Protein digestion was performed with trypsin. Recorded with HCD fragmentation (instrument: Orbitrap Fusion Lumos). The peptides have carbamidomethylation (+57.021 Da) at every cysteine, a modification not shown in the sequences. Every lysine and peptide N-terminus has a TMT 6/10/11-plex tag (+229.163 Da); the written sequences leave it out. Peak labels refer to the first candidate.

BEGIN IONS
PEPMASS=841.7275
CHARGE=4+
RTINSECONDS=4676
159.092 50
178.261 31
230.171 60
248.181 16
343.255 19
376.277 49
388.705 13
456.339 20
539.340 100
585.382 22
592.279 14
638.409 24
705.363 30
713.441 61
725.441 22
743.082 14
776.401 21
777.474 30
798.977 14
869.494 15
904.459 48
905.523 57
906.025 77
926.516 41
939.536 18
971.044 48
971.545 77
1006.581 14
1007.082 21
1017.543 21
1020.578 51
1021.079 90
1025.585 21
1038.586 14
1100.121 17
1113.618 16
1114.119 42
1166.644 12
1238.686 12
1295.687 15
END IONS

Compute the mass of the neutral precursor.
Neutral mass: 3362.881 Da; formula: (m/z − 1.00728) × 4.

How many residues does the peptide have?
Residues: 24.

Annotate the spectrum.
376.277 is y1 +K | 539.340 is y2 +Y | 638.409 is y3 +V | 725.441 is y4 +S | 869.494 is y6 +GS | 926.516 is y7 +G | 1025.585 is y8 +V | 343.255 is b1 +L | 456.339 is b2 +I | 585.382 is b3 +E | 713.441 is b4 +Q | 939.536 is b6 +PE | 1238.686 is b9 +LAD | 905.523 is b12++ +KVD | 971.044 is b13++ +M | 1020.578 is b14++ +V | 1113.618 is b15++ +W | 159.092 is imm(W) | 230.171 is intact tag | 906.025 is b12++ 13C | 971.545 is b13++ 13C | 1021.079 is b14++ 13C

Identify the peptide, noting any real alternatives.
LIEQPELADKVDMVWIVGGSSVYK
Assignment confidence: 99%

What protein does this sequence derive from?
Dihydrofolate reductase (DHFR, Q2MH30), residues 100 to 123 (other genes whose proteins hold it: 1).

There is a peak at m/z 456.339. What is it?
The peak at m/z 456.339 is assigned to b2, which represents the first 2 residues (LI), charge 1+.